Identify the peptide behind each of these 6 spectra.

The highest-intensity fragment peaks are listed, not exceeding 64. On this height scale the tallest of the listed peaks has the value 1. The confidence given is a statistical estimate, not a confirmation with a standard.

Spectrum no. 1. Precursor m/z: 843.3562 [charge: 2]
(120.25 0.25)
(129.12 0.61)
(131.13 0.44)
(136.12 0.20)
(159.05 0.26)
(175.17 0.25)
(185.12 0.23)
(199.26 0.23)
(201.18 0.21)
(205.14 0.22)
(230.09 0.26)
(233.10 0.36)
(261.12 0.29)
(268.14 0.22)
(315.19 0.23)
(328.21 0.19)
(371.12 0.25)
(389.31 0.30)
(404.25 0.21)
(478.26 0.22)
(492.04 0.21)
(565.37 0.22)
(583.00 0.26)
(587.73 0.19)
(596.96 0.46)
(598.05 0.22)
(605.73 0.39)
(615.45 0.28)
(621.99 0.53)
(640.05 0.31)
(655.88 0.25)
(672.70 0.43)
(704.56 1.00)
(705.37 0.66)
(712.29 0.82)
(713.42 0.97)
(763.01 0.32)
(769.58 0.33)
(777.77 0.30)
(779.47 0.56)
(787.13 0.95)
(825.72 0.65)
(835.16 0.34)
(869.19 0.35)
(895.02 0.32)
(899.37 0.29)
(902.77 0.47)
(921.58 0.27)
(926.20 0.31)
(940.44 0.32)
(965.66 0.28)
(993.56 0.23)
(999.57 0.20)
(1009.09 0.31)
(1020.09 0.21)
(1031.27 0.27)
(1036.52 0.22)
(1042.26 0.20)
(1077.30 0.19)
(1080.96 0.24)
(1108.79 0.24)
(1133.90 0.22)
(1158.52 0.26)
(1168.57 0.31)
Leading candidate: LFQEC[+125.0477]C[+125.0477]PHSTDR (confidence 90%)
Peak identities:
(120.25 0.25) (imm F)
(129.12 0.61) (unassigned)
(131.13 0.44) (unassigned)
(136.12 0.20) (unassigned)
(159.05 0.26) (unassigned)
(175.17 0.25) (y1+)
(185.12 0.23) (unassigned)
(199.26 0.23) (unassigned)
(201.18 0.21) (unassigned)
(205.14 0.22) (unassigned)
(230.09 0.26) (unassigned)
(233.10 0.36) (a2+)
(261.12 0.29) (b2+)
(268.14 0.22) (unassigned)
(315.19 0.23) (unassigned)
(328.21 0.19) (unassigned)
(371.12 0.25) (b3-H2O+)
(389.31 0.30) (b3+)
(404.25 0.21) (unassigned)
(478.26 0.22) (y4+)
(492.04 0.21) (unassigned)
(565.37 0.22) (unassigned)
(583.00 0.26) (unassigned)
(587.73 0.19) (unassigned)
(596.96 0.46) (unassigned)
(598.05 0.22) (unassigned)
(605.73 0.39) (unassigned)
(615.45 0.28) (y5+)
(621.99 0.53) (unassigned)
(640.05 0.31) (unassigned)
(655.88 0.25) (unassigned)
(672.70 0.43) (unassigned)
(704.56 1.00) (unassigned)
(705.37 0.66) (unassigned)
(712.29 0.82) (y6+)
(713.42 0.97) (y10++)
(763.01 0.32) (unassigned)
(769.58 0.33) (unassigned)
(777.77 0.30) (unassigned)
(779.47 0.56) (unassigned)
(787.13 0.95) (y11++)
(825.72 0.65) (unassigned)
(835.16 0.34) (unassigned)
(869.19 0.35) (unassigned)
(895.02 0.32) (unassigned)
(899.37 0.29) (unassigned)
(902.77 0.47) (unassigned)
(921.58 0.27) (unassigned)
(926.20 0.31) (unassigned)
(940.44 0.32) (y7+)
(965.66 0.28) (unassigned)
(993.56 0.23) (unassigned)
(999.57 0.20) (unassigned)
(1009.09 0.31) (unassigned)
(1020.09 0.21) (unassigned)
(1031.27 0.27) (unassigned)
(1036.52 0.22) (unassigned)
(1042.26 0.20) (unassigned)
(1077.30 0.19) (unassigned)
(1080.96 0.24) (unassigned)
(1108.79 0.24) (unassigned)
(1133.90 0.22) (unassigned)
(1158.52 0.26) (unassigned)
(1168.57 0.31) (y8+)

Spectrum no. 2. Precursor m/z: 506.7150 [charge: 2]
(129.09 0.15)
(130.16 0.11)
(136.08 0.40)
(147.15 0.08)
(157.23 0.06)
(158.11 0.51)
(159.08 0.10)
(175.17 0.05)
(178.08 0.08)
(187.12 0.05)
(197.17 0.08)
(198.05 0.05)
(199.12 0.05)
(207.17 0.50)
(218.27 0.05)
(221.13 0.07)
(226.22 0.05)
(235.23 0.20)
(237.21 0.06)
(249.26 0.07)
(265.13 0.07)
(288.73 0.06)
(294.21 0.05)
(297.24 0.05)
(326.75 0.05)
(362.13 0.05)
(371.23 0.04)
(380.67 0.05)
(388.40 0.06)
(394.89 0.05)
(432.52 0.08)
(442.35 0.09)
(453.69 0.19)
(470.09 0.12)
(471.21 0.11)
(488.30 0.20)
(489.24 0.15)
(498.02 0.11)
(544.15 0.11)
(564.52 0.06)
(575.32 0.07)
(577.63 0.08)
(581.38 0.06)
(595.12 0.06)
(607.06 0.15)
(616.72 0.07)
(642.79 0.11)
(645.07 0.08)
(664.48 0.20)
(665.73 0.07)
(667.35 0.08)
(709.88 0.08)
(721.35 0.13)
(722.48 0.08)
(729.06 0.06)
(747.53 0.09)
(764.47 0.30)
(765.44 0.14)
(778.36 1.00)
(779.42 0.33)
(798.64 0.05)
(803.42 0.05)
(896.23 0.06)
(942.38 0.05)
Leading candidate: AYGGSMC[+125.0477]AK (confidence 90%)
Peak identities:
(129.09 0.15) (y1-H2O+)
(130.16 0.11) (unassigned)
(136.08 0.40) (imm Y)
(147.15 0.08) (y1+)
(157.23 0.06) (unassigned)
(158.11 0.51) (unassigned)
(159.08 0.10) (unassigned)
(175.17 0.05) (unassigned)
(178.08 0.08) (unassigned)
(187.12 0.05) (unassigned)
(197.17 0.08) (unassigned)
(198.05 0.05) (unassigned)
(199.12 0.05) (unassigned)
(207.17 0.50) (a2+)
(218.27 0.05) (y2+)
(221.13 0.07) (unassigned)
(226.22 0.05) (unassigned)
(235.23 0.20) (b2+)
(237.21 0.06) (unassigned)
(249.26 0.07) (unassigned)
(265.13 0.07) (unassigned)
(288.73 0.06) (unassigned)
(294.21 0.05) (unassigned)
(297.24 0.05) (unassigned)
(326.75 0.05) (unassigned)
(362.13 0.05) (unassigned)
(371.23 0.04) (unassigned)
(380.67 0.05) (unassigned)
(388.40 0.06) (unassigned)
(394.89 0.05) (unassigned)
(432.52 0.08) (unassigned)
(442.35 0.09) (unassigned)
(453.69 0.19) (unassigned)
(470.09 0.12) (unassigned)
(471.21 0.11) (unassigned)
(488.30 0.20) (unassigned)
(489.24 0.15) (unassigned)
(498.02 0.11) (precursor-H2O++)
(544.15 0.11) (unassigned)
(564.52 0.06) (unassigned)
(575.32 0.07) (unassigned)
(577.63 0.08) (unassigned)
(581.38 0.06) (unassigned)
(595.12 0.06) (unassigned)
(607.06 0.15) (unassigned)
(616.72 0.07) (unassigned)
(642.79 0.11) (unassigned)
(645.07 0.08) (unassigned)
(664.48 0.20) (y5+)
(665.73 0.07) (unassigned)
(667.35 0.08) (unassigned)
(709.88 0.08) (unassigned)
(721.35 0.13) (y6+)
(722.48 0.08) (unassigned)
(729.06 0.06) (unassigned)
(747.53 0.09) (unassigned)
(764.47 0.30) (unassigned)
(765.44 0.14) (unassigned)
(778.36 1.00) (y7+)
(779.42 0.33) (y7+ isotope)
(798.64 0.05) (unassigned)
(803.42 0.05) (unassigned)
(896.23 0.06) (unassigned)
(942.38 0.05) (unassigned)

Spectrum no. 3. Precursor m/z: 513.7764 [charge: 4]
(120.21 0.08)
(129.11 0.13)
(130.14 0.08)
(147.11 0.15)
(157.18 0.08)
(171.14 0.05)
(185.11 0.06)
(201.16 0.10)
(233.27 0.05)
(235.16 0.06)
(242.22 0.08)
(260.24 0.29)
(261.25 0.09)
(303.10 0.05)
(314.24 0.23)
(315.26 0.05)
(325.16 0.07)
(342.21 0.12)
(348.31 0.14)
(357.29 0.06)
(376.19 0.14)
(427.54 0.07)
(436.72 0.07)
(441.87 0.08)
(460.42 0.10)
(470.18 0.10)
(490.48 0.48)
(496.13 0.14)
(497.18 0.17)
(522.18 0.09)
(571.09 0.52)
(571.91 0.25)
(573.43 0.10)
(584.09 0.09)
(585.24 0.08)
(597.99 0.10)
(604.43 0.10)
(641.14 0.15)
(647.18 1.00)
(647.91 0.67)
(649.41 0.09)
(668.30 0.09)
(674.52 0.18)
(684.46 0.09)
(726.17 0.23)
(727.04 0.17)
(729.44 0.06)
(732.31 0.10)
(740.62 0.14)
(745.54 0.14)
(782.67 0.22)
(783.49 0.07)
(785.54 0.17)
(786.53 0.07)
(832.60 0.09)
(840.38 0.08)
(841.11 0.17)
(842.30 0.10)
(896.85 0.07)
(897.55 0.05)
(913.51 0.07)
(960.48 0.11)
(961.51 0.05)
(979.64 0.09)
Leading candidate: LC[+125.0477]FLDKVEPHATIAEIK (confidence 90%)
Peak identities:
(120.21 0.08) (imm F)
(129.11 0.13) (y1-H2O+)
(130.14 0.08) (unassigned)
(147.11 0.15) (y1+)
(157.18 0.08) (unassigned)
(171.14 0.05) (unassigned)
(185.11 0.06) (unassigned)
(201.16 0.10) (unassigned)
(233.27 0.05) (unassigned)
(235.16 0.06) (unassigned)
(242.22 0.08) (y2-H2O+)
(260.24 0.29) (y2+)
(261.25 0.09) (unassigned)
(303.10 0.05) (unassigned)
(314.24 0.23) (a2+)
(315.26 0.05) (unassigned)
(325.16 0.07) (unassigned)
(342.21 0.12) (b2+)
(348.31 0.14) (unassigned)
(357.29 0.06) (unassigned)
(376.19 0.14) (unassigned)
(427.54 0.07) (unassigned)
(436.72 0.07) (unassigned)
(441.87 0.08) (y8++)
(460.42 0.10) (y4+)
(470.18 0.10) (unassigned)
(490.48 0.48) (y9++)
(496.13 0.14) (unassigned)
(497.18 0.17) (unassigned)
(522.18 0.09) (y14+++)
(571.09 0.52) (y15+++)
(571.91 0.25) (unassigned)
(573.43 0.10) (y5+)
(584.09 0.09) (unassigned)
(585.24 0.08) (unassigned)
(597.99 0.10) (unassigned)
(604.43 0.10) (y11++)
(641.14 0.15) (unassigned)
(647.18 1.00) (y16+++)
(647.91 0.67) (unassigned)
(649.41 0.09) (unassigned)
(668.30 0.09) (y12++)
(674.52 0.18) (y6+)
(684.46 0.09) (unassigned)
(726.17 0.23) (y13++)
(727.04 0.17) (unassigned)
(729.44 0.06) (unassigned)
(732.31 0.10) (unassigned)
(740.62 0.14) (b12++)
(745.54 0.14) (y7+)
(782.67 0.22) (y14++)
(783.49 0.07) (unassigned)
(785.54 0.17) (unassigned)
(786.53 0.07) (unassigned)
(832.60 0.09) (b14++)
(840.38 0.08) (unassigned)
(841.11 0.17) (unassigned)
(842.30 0.10) (unassigned)
(896.85 0.07) (unassigned)
(897.55 0.05) (unassigned)
(913.51 0.07) (unassigned)
(960.48 0.11) (unassigned)
(961.51 0.05) (unassigned)
(979.64 0.09) (y9+)

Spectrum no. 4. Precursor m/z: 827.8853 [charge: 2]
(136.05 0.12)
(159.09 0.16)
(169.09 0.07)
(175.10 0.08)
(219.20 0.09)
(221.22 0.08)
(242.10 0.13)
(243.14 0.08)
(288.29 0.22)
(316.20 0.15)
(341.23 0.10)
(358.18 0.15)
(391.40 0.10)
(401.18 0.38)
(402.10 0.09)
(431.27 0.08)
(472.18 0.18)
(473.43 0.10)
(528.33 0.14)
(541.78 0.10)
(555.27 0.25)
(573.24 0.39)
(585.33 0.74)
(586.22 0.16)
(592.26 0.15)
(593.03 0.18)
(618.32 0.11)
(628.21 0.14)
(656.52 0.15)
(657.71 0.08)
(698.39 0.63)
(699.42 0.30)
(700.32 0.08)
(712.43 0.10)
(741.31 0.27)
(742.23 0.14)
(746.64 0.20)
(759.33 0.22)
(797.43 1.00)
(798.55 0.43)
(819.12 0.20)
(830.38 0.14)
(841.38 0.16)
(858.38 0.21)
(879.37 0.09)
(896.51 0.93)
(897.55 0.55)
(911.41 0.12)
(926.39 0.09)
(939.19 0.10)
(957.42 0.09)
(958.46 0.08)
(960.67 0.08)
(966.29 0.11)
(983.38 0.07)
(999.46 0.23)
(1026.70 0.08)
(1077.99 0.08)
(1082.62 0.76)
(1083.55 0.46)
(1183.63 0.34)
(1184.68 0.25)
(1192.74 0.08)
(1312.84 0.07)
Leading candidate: DC[+125.0477]GATWVVLGHSER (confidence 90%)
Peak identities:
(136.05 0.12) (unassigned)
(159.09 0.16) (imm W)
(169.09 0.07) (unassigned)
(175.10 0.08) (y1+)
(219.20 0.09) (unassigned)
(221.22 0.08) (unassigned)
(242.10 0.13) (unassigned)
(243.14 0.08) (unassigned)
(288.29 0.22) (unassigned)
(316.20 0.15) (a2+)
(341.23 0.10) (unassigned)
(358.18 0.15) (unassigned)
(391.40 0.10) (unassigned)
(401.18 0.38) (b3+)
(402.10 0.09) (b3+ isotope)
(431.27 0.08) (unassigned)
(472.18 0.18) (b4+)
(473.43 0.10) (unassigned)
(528.33 0.14) (y4+)
(541.78 0.10) (y9++)
(555.27 0.25) (b5-H2O+)
(573.24 0.39) (b5+)
(585.33 0.74) (y5+)
(586.22 0.16) (y5+ isotope)
(592.26 0.15) (y10++)
(593.03 0.18) (unassigned)
(618.32 0.11) (unassigned)
(628.21 0.14) (unassigned)
(656.52 0.15) (y12++)
(657.71 0.08) (unassigned)
(698.39 0.63) (y6+)
(699.42 0.30) (y6+ isotope)
(700.32 0.08) (unassigned)
(712.43 0.10) (unassigned)
(741.31 0.27) (b6-H2O+)
(742.23 0.14) (b6-H2O+ isotope)
(746.64 0.20) (unassigned)
(759.33 0.22) (b6+)
(797.43 1.00) (y7+)
(798.55 0.43) (y7+ isotope)
(819.12 0.20) (precursor-H2O++)
(830.38 0.14) (a7+)
(841.38 0.16) (unassigned)
(858.38 0.21) (b7+)
(879.37 0.09) (unassigned)
(896.51 0.93) (y8+)
(897.55 0.55) (y8+ isotope)
(911.41 0.12) (unassigned)
(926.39 0.09) (unassigned)
(939.19 0.10) (unassigned)
(957.42 0.09) (b8+)
(958.46 0.08) (unassigned)
(960.67 0.08) (unassigned)
(966.29 0.11) (unassigned)
(983.38 0.07) (unassigned)
(999.46 0.23) (unassigned)
(1026.70 0.08) (unassigned)
(1077.99 0.08) (unassigned)
(1082.62 0.76) (y9+)
(1083.55 0.46) (y9+ isotope)
(1183.63 0.34) (y10+)
(1184.68 0.25) (y10+ isotope)
(1192.74 0.08) (unassigned)
(1312.84 0.07) (unassigned)

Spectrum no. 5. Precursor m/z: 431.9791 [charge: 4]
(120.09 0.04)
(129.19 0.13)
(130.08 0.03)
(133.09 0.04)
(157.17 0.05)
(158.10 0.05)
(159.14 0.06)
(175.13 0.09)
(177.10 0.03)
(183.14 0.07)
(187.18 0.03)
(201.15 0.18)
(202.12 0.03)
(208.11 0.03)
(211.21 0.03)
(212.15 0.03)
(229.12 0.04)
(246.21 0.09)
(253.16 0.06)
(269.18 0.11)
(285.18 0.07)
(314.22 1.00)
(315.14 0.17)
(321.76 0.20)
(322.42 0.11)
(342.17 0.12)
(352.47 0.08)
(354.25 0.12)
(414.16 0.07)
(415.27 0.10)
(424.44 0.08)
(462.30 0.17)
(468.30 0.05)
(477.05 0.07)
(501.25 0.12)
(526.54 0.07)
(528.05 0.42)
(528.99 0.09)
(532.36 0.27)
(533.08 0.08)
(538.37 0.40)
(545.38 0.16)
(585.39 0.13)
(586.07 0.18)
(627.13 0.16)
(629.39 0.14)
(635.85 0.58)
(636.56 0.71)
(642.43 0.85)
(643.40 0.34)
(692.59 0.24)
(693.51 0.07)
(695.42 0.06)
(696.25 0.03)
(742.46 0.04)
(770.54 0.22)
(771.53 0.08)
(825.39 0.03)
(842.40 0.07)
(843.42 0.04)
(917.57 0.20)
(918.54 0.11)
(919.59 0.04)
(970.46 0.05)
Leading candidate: IC[+125.0477]LTDHFKPLWAR (confidence 90%)
Peak identities:
(120.09 0.04) (imm F)
(129.19 0.13) (unassigned)
(130.08 0.03) (unassigned)
(133.09 0.04) (unassigned)
(157.17 0.05) (y1-H2O+)
(158.10 0.05) (y1-NH3+)
(159.14 0.06) (imm W)
(175.13 0.09) (y1+)
(177.10 0.03) (unassigned)
(183.14 0.07) (unassigned)
(187.18 0.03) (unassigned)
(201.15 0.18) (unassigned)
(202.12 0.03) (unassigned)
(208.11 0.03) (unassigned)
(211.21 0.03) (unassigned)
(212.15 0.03) (unassigned)
(229.12 0.04) (unassigned)
(246.21 0.09) (y2+)
(253.16 0.06) (unassigned)
(269.18 0.11) (unassigned)
(285.18 0.07) (unassigned)
(314.22 1.00) (a2+)
(315.14 0.17) (unassigned)
(321.76 0.20) (y5++)
(322.42 0.11) (unassigned)
(342.17 0.12) (b2+)
(352.47 0.08) (unassigned)
(354.25 0.12) (unassigned)
(414.16 0.07) (unassigned)
(415.27 0.10) (y3-NH3+)
(424.44 0.08) (unassigned)
(462.30 0.17) (y11+++)
(468.30 0.05) (unassigned)
(477.05 0.07) (unassigned)
(501.25 0.12) (unassigned)
(526.54 0.07) (unassigned)
(528.05 0.42) (y8++)
(528.99 0.09) (unassigned)
(532.36 0.27) (unassigned)
(533.08 0.08) (unassigned)
(538.37 0.40) (y12+++ or b4-H2O+)
(545.38 0.16) (y4+)
(585.39 0.13) (y9++)
(586.07 0.18) (unassigned)
(627.13 0.16) (y10-H2O++)
(629.39 0.14) (unassigned)
(635.85 0.58) (y10++)
(636.56 0.71) (unassigned)
(642.43 0.85) (y5+)
(643.40 0.34) (y5+ isotope)
(692.59 0.24) (y11++)
(693.51 0.07) (unassigned)
(695.42 0.06) (unassigned)
(696.25 0.03) (unassigned)
(742.46 0.04) (unassigned)
(770.54 0.22) (y6+)
(771.53 0.08) (y6+ isotope)
(825.39 0.03) (unassigned)
(842.40 0.07) (unassigned)
(843.42 0.04) (unassigned)
(917.57 0.20) (y7+)
(918.54 0.11) (y7+ isotope)
(919.59 0.04) (unassigned)
(970.46 0.05) (unassigned)

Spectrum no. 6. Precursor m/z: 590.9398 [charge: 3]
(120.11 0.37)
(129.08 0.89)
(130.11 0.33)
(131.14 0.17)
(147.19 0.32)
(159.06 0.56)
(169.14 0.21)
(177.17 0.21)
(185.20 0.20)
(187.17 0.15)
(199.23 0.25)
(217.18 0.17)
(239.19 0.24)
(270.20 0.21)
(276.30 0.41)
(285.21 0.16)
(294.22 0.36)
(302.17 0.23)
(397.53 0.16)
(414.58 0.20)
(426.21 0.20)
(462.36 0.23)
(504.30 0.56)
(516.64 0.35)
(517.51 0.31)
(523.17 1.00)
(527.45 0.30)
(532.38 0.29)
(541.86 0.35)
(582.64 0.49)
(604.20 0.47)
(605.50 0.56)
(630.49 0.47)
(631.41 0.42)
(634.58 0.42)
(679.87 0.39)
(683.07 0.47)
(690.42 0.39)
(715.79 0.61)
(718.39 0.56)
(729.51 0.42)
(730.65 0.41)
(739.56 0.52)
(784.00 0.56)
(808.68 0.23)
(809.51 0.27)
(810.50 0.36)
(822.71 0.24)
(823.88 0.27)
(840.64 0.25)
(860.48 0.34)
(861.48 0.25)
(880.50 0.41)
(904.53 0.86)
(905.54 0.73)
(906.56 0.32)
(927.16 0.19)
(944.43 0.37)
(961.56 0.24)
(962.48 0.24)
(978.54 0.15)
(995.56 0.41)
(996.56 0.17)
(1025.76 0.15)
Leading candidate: GFHC[+125.0477]ESSAHWPIFK (confidence 90%)
Peak identities:
(120.11 0.37) (imm F)
(129.08 0.89) (y1-H2O+)
(130.11 0.33) (unassigned)
(131.14 0.17) (unassigned)
(147.19 0.32) (y1+)
(159.06 0.56) (imm W)
(169.14 0.21) (unassigned)
(177.17 0.21) (a2+)
(185.20 0.20) (unassigned)
(187.17 0.15) (b2-H2O+)
(199.23 0.25) (unassigned)
(217.18 0.17) (unassigned)
(239.19 0.24) (unassigned)
(270.20 0.21) (unassigned)
(276.30 0.41) (unassigned)
(285.21 0.16) (unassigned)
(294.22 0.36) (y2+)
(302.17 0.23) (unassigned)
(397.53 0.16) (unassigned)
(414.58 0.20) (y6++)
(426.21 0.20) (unassigned)
(462.36 0.23) (unassigned)
(504.30 0.56) (y4+)
(516.64 0.35) (unassigned)
(517.51 0.31) (unassigned)
(523.17 1.00) (y12+++)
(527.45 0.30) (unassigned)
(532.38 0.29) (b9-H2O++)
(541.86 0.35) (unassigned)
(582.64 0.49) (unassigned)
(604.20 0.47) (unassigned)
(605.50 0.56) (unassigned)
(630.49 0.47) (unassigned)
(631.41 0.42) (unassigned)
(634.58 0.42) (b10++)
(679.87 0.39) (unassigned)
(683.07 0.47) (b11++)
(690.42 0.39) (y5+)
(715.79 0.61) (y11++)
(718.39 0.56) (unassigned)
(729.51 0.42) (unassigned)
(730.65 0.41) (unassigned)
(739.56 0.52) (b12++)
(784.00 0.56) (y12++)
(808.68 0.23) (unassigned)
(809.51 0.27) (y6-H2O+)
(810.50 0.36) (unassigned)
(822.71 0.24) (unassigned)
(823.88 0.27) (unassigned)
(840.64 0.25) (unassigned)
(860.48 0.34) (unassigned)
(861.48 0.25) (unassigned)
(880.50 0.41) (unassigned)
(904.53 0.86) (unassigned)
(905.54 0.73) (unassigned)
(906.56 0.32) (unassigned)
(927.16 0.19) (unassigned)
(944.43 0.37) (b8+)
(961.56 0.24) (unassigned)
(962.48 0.24) (unassigned)
(978.54 0.15) (unassigned)
(995.56 0.41) (unassigned)
(996.56 0.17) (unassigned)
(1025.76 0.15) (unassigned)

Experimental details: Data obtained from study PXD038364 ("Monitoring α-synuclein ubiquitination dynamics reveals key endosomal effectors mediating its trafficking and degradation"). Sampled organism(s): Homo sapiens. Proteins were proteolysed with trypsin. Fragments were measured at unit resolution, so match them within 0.5 m/z.